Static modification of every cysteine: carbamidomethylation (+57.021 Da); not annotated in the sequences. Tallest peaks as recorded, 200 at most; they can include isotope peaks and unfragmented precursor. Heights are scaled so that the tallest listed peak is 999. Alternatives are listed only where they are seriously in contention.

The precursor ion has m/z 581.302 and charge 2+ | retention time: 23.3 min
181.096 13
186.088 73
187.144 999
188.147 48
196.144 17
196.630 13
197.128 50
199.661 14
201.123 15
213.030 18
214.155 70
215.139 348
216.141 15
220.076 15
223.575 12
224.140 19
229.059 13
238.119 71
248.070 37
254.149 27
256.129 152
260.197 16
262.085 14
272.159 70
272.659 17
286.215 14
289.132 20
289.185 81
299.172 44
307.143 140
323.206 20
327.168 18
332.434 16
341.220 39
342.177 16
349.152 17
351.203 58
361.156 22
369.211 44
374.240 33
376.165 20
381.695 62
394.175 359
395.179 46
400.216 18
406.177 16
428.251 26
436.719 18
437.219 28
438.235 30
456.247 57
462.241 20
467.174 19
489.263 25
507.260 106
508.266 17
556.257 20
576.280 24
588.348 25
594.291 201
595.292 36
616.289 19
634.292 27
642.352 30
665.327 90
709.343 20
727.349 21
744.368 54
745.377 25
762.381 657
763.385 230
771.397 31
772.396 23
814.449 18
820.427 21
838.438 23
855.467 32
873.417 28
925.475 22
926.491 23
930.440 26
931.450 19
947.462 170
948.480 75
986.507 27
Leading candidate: TIGQPASISCK [0.99]
Elemental formula: C48H84N14O17S
Theoretical neutral mass: 1160.5860 Da
Intensity explained: 79%
Backbone bonds with an ion: 8 of 10
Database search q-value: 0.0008
Neutral mass: 1160.589 Da
Ions assigned: 186.088 internal GQ, 187.144 a2, 188.147 a2 M+1, 197.128 b2-H2O, 201.123 internal SI, 215.139 b2, 216.141 b2 M+1, 220.076 internal SC-CO, 238.119 internal PAS-H2O, 248.070 internal SC, 254.149 b3-H2O, 256.129 internal PAS, 272.159 b3, 289.132 y5-NH3²⁺, 299.172 internal IGQ, 307.143 y2, 361.156 internal ISC, 369.211 internal PASI, 376.165 y3-H2O, 381.695 y7²⁺, 394.175 y3, 395.179 y3 M+1, 400.216 b4, 436.719 y8-H2O²⁺, 456.247 internal PASIS, 507.260 y4, 508.266 y4 M+1, 576.280 y5-H2O, 594.291 y5, 595.292 y5 M+1, 665.327 y6, 744.368 y7-H2O, 745.377 y7-H2O M+1, 762.381 y7, 763.385 y7 M+1, 873.417 y8-NH3, 930.440 y9-NH3, 931.450 y9-NH3 M+1, 947.462 y9

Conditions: The peptides come from proteins digested with trypsin. Mass spectrometer: Q Exactive. Fragmentation method: HCD.